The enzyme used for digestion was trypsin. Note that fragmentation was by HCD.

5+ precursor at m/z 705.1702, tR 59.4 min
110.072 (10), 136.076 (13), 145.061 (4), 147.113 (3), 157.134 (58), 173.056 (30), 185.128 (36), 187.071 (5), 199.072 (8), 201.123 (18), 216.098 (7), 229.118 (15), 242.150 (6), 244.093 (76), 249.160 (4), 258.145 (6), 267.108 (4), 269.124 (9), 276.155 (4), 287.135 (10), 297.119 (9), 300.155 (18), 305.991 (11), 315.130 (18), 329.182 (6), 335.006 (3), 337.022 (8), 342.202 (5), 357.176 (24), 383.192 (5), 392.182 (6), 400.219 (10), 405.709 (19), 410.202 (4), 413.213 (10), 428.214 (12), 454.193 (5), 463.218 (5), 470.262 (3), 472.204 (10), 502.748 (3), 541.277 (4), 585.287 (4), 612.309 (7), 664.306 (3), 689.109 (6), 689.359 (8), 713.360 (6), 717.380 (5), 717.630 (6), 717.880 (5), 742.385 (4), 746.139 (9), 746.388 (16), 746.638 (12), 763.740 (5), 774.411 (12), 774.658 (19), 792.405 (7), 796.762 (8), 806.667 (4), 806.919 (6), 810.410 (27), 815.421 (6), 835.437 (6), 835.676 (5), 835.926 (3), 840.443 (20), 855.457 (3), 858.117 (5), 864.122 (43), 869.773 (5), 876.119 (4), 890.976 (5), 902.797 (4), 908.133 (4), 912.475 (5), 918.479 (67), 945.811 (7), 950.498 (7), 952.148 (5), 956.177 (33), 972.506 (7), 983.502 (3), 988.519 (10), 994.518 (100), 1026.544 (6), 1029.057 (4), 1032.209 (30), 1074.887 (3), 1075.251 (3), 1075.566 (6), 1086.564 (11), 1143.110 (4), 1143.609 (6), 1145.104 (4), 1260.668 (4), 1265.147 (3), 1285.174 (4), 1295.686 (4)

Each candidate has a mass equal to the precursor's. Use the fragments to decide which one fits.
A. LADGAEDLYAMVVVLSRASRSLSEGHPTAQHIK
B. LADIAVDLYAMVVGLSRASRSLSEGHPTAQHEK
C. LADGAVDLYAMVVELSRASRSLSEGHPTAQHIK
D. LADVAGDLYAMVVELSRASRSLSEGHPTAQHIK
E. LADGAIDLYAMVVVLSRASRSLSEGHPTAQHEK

E. A count of matched b and y ions gives 8 for A, 14 for B, 8 for C, 6 for D and 24 for E.

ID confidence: high
Peak labels: {"147.113": "y1 +K", "276.155": "y2 +E", "413.213": "y3 +H", "541.277": "y4 +Q", "612.309": "y5 +A", "713.360": "y6 +T", "810.410": "y7 +P", "405.709": "y7++", "502.748": "y9++ +GH", "1145.104": "y21++", "763.740": "y21+++", "796.762": "y22+++ +V", "840.443": "y23+++ +M", "1295.686": "y24++ +A", "864.122": "y24+++", "918.479": "y25+++ +Y", "956.177": "y26+++ +L", "1032.209": "y28+++ +ID", "1074.887": "y30+++ +GA", "185.128": "b2 +LA", "300.155": "b3 +D", "357.176": "b4 +G", "428.214": "b5 +A", "994.518": "b29+++", "258.145": "y2-H2O", "792.405": "y7-H2O", "410.202": "b5-H2O", "1143.110": "b22-NH3++", "157.134": "a2", "329.182": "a4", "400.219": "a5", "145.061": "internal-DG-CO", "173.056": "internal-DG", "187.071": "internal-AD", "201.123": "internal-LS", "229.118": "internal-ID", "242.150": "internal-GAI", "244.093": "internal-ADG", "267.108": "internal-HE", "315.130": "internal-ADGA", "342.202": "internal-IDL", "392.182": "internal-DLY", "463.218": "internal-DLYA", "664.306": "internal-PTAQHE", "110.072": "imm(H)", "136.076": "imm(Y)", "1143.609": "b22-NH3++ isotope"}